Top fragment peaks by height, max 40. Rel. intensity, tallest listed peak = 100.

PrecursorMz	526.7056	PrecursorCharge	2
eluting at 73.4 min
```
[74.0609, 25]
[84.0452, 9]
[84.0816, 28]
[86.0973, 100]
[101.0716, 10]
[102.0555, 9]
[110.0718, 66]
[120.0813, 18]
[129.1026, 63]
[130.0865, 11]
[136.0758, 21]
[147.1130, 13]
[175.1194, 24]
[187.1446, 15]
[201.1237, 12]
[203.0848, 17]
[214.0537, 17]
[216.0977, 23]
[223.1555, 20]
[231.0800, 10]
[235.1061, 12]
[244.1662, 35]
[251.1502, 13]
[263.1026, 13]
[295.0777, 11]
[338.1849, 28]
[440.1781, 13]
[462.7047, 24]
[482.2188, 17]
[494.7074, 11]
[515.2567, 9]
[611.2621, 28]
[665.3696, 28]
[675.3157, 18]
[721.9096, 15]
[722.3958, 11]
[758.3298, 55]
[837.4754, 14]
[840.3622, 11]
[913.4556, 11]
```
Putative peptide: M[Oxidation]M[Oxidation]FEC[Carbamidomethyl]FR (almost certain, 99%)
Mods: oxidation on M1, oxidation on M2 and carbamidomethylation on C5 | Precursor mass error: +3.9 ppm | Intensity explained: 22% | Bonds covered: 4 of 6 | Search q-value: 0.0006
Fragment assignments: 84.0452 -> imm. E-H2O, 102.0555 -> imm. E, 120.0813 -> imm. F, 175.1194 -> y1, 231.0800 -> b2-CH4SO, 295.0777 -> b2, 482.2188 -> y3, 494.7074 -> precursor-CH4SO²⁺, 611.2621 -> y4, 758.3298 -> y5

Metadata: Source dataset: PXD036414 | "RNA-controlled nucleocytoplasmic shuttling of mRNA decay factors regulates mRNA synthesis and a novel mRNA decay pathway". organism=Saccharomyces cerevisiae. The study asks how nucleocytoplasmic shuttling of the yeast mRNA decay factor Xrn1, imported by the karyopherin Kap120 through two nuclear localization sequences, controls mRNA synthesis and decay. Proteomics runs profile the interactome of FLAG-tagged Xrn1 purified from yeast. The proteins had been digested by trypsin. The instrument in this experiment was Q Exactive; ions were fragmented by HCD.